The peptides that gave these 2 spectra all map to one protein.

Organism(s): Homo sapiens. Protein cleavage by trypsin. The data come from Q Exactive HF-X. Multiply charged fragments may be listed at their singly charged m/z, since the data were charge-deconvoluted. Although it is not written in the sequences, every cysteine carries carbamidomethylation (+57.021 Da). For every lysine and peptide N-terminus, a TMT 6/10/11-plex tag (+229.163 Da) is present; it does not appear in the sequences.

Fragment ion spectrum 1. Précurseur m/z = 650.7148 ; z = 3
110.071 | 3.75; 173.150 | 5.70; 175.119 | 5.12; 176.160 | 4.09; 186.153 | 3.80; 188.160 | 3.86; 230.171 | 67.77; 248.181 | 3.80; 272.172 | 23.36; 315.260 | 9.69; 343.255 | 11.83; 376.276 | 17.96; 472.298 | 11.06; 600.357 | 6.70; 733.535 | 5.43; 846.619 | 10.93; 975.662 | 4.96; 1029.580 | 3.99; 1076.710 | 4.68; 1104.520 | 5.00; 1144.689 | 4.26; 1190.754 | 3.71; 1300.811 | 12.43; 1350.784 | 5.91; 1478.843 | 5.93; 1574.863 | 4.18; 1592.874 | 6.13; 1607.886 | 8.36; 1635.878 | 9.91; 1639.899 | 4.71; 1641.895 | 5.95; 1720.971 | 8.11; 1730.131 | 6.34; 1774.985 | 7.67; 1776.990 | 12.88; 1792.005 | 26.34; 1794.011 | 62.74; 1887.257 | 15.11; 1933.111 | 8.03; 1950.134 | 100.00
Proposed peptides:
#1 LEQCNTELKK [0.99]
Peak assignments: 230.171 -> whole tag; 315.260 -> a(1); 343.255 -> b(1); 376.276 -> y(1); 472.298 -> b(2); 600.357 -> b(3); 733.535 -> y(2); 846.619 -> y(3); 975.662 -> y(4); 1076.710 -> y(5); 1104.520 -> b(7); 1190.754 -> y(6); 1350.784 -> y(7); 1478.843 -> y(8); 1574.863 -> b(9); 1607.886 -> y(9); 1950.134 -> prec

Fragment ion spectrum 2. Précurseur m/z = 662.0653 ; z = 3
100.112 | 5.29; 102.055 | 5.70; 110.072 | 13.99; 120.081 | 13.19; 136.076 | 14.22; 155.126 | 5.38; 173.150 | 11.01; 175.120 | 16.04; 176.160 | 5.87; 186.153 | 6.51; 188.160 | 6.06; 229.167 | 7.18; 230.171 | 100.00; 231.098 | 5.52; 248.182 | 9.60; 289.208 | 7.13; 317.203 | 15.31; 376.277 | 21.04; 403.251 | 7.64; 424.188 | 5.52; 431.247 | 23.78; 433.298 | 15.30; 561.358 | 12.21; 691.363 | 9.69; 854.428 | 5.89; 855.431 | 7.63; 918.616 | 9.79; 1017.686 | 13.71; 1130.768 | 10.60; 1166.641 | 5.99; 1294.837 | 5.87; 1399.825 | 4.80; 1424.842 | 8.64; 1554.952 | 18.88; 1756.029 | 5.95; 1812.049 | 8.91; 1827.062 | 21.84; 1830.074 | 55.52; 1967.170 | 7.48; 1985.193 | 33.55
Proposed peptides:
#1 SNPYYIVKQGK [0.99]
Peak assignments: 136.076 -> imm(Y); 230.171 -> whole tag; 289.208 -> a(1); 317.203 -> b(1); 376.277 -> y(1); 403.251 -> a(2); 424.188 -> internal-PYY; 431.247 -> b(2); 433.298 -> y(2); 561.358 -> y(3); 691.363 -> b(4); 854.428 -> b(5); 918.616 -> y(4); 1017.686 -> y(5); 1130.768 -> y(6)

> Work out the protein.
Structural maintenance of chromosomes protein 3 (SMC3, Q9UQE7).

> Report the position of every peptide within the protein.
SNPYYIVKQGK (133-143), LEQCNTELKK (969-978).

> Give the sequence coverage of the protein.
In residues: 21 of 1217, or 2%.